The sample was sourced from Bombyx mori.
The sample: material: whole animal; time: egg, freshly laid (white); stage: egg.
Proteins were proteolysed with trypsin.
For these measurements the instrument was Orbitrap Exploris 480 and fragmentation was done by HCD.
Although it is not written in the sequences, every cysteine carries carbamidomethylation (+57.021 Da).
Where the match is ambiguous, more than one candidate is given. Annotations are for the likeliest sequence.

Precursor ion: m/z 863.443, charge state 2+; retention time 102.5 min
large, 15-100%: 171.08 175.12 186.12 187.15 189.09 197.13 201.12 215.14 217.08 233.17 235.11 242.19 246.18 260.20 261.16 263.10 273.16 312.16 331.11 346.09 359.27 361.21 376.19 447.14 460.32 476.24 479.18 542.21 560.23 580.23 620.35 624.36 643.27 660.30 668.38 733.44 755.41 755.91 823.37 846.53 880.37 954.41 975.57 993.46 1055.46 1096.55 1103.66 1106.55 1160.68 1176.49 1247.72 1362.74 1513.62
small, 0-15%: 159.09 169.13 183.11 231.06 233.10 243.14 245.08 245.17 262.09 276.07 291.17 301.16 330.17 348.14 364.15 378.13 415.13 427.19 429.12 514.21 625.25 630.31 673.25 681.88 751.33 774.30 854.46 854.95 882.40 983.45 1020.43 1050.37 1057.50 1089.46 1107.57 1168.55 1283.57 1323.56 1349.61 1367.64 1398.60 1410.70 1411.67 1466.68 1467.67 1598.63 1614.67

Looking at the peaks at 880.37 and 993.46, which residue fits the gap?
The residue mass of leucine or isoleucine (L/I) is 113.08, which matches the gap of 113.09.

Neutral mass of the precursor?
The neutral mass is 1724.871 Da, from (m/z − 1.00728) × 2.

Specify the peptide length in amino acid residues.
The peptide is 15 residues long.

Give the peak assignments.
260.20 (y2), 359.27 (y3), 460.32 (y4), 620.35 (y5), 733.44 (y6), 846.53 (y7), 975.57 (y8), 1103.66 (y9), 1160.68 (y10), 1247.72 (y11), 624.36 (y11++), 1362.74 (y12), 681.88 (y12++), 755.41 (y13++), 217.08 (b2), 364.15 (b3), 479.18 (b4), 751.33 (b7), 880.37 (b8), 993.46 (b9), 1106.55 (b10), 1367.64 (b12), 1466.68 (b13), 242.19 (y2-H2O), 1349.61 (b12-H2O), 189.09 (a2), 854.95 (prec-NH3++), 273.16 (SGK internal), 378.13 (DFD internal), 755.91 (y13++ isotope)

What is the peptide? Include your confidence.
TDFDSGKELLCTVLK [0.99]

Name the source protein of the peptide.
Eukaryotic translation initiation factor 5A (eIF5A, Q4F863), residues 128 to 142.

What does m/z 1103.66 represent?
It is y9 at m/z 1103.66: the last 9 residues (KELLCTVLK), charge 1+.

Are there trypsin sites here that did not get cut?
Missed cleavage count: 1; located after K7.

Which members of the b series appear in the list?
b2, b3, b4, b7, b8, b9, b10, b12 and b13.